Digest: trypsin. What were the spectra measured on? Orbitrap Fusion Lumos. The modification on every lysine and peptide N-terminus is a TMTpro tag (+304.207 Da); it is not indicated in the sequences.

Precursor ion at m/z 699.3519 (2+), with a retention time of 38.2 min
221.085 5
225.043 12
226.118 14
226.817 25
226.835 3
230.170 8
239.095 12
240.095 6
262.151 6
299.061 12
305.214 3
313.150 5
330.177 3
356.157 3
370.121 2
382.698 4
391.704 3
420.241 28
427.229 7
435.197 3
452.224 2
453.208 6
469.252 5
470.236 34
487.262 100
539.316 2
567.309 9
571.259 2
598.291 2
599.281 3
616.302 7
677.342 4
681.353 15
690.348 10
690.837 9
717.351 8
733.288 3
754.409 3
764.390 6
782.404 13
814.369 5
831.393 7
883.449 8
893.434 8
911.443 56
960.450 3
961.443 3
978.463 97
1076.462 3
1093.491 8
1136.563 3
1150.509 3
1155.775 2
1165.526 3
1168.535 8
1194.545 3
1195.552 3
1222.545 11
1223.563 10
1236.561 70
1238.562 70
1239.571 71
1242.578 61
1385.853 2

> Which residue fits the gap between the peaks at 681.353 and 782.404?
With a residue mass of 101.048, threonine (T) matches the gap of 101.051.

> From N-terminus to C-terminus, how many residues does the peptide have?
It has 9 residues.

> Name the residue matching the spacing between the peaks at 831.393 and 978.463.
Gap 147.070: phenylalanine (F), residue mass 147.068.

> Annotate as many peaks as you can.
ion	m/z
y_2	262.151
y_4	487.262
y_5	616.302
y_6	717.351
y_7	831.393
y_8	978.463
b_1	420.241
b_2	567.309
b_3	681.353
b_4	782.404
b_5	911.443
b_7	1136.563
y_4-H2O	469.252
y_4-NH3	470.236
y_5-H2O	598.291
y_5-NH3	599.281
y_7-NH3	814.369
y_8-H2O	960.450
y_8-NH3	961.443
b_4-H2O	764.390
b_5-H2O	893.434
a_2	539.316
a_4	754.409
a_5	883.449
parent-H2O^2	690.348
parent-NH3^2	690.837
int. PQ	226.118
int. PQS	313.150
whole tag	305.214

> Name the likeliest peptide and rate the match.
DFNTEPQSR 99%

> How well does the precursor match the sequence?
Theoretical m/z = 699.3527, thus error = -1.1 ppm.

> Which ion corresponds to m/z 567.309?
The ion b_2 accounts for m/z 567.309: the first 2 residues (DF), charge 1+.

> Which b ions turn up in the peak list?
b1, b2, b3, b4, b5 and b7.